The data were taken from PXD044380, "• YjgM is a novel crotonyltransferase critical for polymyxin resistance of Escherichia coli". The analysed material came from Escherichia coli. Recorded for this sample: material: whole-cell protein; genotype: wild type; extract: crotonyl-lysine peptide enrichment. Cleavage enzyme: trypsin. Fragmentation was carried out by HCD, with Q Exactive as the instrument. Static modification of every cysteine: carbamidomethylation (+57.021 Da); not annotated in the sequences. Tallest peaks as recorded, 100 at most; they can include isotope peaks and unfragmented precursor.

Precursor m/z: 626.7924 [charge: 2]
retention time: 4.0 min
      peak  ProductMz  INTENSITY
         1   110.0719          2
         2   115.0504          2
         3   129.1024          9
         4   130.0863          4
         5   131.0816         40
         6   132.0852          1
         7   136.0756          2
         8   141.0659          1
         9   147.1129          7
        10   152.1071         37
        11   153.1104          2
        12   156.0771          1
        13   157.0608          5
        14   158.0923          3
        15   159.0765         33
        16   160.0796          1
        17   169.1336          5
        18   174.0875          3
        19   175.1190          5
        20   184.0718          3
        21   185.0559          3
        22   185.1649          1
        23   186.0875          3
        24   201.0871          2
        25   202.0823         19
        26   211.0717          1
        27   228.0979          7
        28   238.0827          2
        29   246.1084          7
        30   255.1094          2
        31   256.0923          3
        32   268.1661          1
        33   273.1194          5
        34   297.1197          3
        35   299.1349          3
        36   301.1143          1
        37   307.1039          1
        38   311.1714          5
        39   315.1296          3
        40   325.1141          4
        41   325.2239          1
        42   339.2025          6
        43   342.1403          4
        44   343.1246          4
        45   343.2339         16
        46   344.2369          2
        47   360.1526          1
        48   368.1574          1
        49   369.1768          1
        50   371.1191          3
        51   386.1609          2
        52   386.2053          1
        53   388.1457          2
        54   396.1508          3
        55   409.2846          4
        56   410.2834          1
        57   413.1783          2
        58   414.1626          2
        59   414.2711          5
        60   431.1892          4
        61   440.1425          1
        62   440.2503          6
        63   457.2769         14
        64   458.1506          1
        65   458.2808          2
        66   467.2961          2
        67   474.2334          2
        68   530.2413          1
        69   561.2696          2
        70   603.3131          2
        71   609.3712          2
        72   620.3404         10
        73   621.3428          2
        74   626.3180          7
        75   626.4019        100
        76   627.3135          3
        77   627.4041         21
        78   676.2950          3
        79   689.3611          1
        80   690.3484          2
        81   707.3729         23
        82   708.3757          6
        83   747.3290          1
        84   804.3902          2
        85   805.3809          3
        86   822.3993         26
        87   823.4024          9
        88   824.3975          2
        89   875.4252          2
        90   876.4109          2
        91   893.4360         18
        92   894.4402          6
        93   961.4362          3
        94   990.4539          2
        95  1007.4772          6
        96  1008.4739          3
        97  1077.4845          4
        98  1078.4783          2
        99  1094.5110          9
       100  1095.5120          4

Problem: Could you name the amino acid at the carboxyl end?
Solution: It is lysine (K).

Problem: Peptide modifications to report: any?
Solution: Yes. Modification entry: crotonylation on K10.

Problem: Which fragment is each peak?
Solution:
ion	m/z
y1 +K	147.1129
y2 +K[Crotonyl]	343.2339
y3 +N	457.2769
y4 +Y	620.3404
y5 +S	707.3729
y6 +D	822.3993
y7 +A	893.4360
y8 +N	1007.4772
y9 +S	1094.5110
b2 +SA	159.0765
b3 +S	246.1084
b4 +N	360.1526
b5 +A	431.1892
y1-H2O	129.1024
y1-NH3	130.0863
y2-H2O	325.2239
y3-NH3	440.2503
y4-NH3	603.3131
y5-H2O	689.3611
y5-NH3	690.3484
y6-H2O	804.3902
y7-H2O	875.4252
y7-NH3	876.4109
y8-NH3	990.4539
y9-NH3	1077.4845
b2-H2O	141.0659
b3-H2O	228.0979
b4-H2O	342.1403
b4-NH3	343.1246
b5-H2O	413.1783
b5-NH3	414.1626
a2	131.0816
internal NA-CO	158.0923
internal SN-CO	174.0875
internal SN-H2O	184.0718
internal NA	186.0875
internal SN	202.0823
internal ASN-H2O	255.1094
internal ASN	273.1194
internal NAD	301.1143
internal NK[Crotonyl]	311.1714
internal SNAD	388.1457
internal YNK[Crotonyl]	474.2334
internal SYNK[Crotonyl]	561.2696
imm. Y	136.0756
a2 isotope	132.0852
b2 isotope	160.0796
y2 isotope	344.2369
y3 isotope	458.2808
y4 isotope	621.3428
y5 isotope	708.3757
y6 isotope	823.4024
y7 isotope	894.4402
y8 isotope	1008.4739
y9-NH3 isotope	1078.4783
y9 isotope	1095.5120

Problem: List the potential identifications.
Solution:
* SASNADSYNK[Crotonyl]K (confidence 90%)

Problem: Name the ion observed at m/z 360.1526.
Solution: The peak at m/z 360.1526 is b4: the first 4 residues (SASN), charge 1+.